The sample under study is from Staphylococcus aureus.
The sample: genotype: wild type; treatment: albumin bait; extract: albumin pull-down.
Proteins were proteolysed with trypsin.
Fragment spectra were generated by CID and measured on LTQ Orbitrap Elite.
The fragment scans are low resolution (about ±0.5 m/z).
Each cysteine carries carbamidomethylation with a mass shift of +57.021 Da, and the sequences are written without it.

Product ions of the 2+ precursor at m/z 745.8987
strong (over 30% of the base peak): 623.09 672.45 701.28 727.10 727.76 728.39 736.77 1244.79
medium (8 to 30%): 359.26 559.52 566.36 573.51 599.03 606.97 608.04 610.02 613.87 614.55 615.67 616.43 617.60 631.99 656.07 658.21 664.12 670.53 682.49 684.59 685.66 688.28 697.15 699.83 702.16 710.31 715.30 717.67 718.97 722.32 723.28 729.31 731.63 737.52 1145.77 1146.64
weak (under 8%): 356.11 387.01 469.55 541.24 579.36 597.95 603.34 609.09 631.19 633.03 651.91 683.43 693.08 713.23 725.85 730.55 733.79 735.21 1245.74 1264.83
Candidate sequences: {"IIEGTARSM[+15.9949]GIVVE": "90%"}
PTMs: oxidation on M9 | Elemental formula: C63H111N17O22S | Precursor mass error: +1.2 ppm | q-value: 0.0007 | Species: Staphylococcus aureus | Measured neutral mass: 1489.783 Da | Residues the ladder does not order: I1-E3, G4-I11
Fragment ions: 356.11 (b3), 573.51 (b11(2+)), 623.09 (b12(2+)), 672.45 (b13(2+)), 736.77 (precursor-H2O(2+)), 1145.77 (b11), 1146.64 (b11 iso1), 1244.79 (b12), 1245.74 (b12 iso1)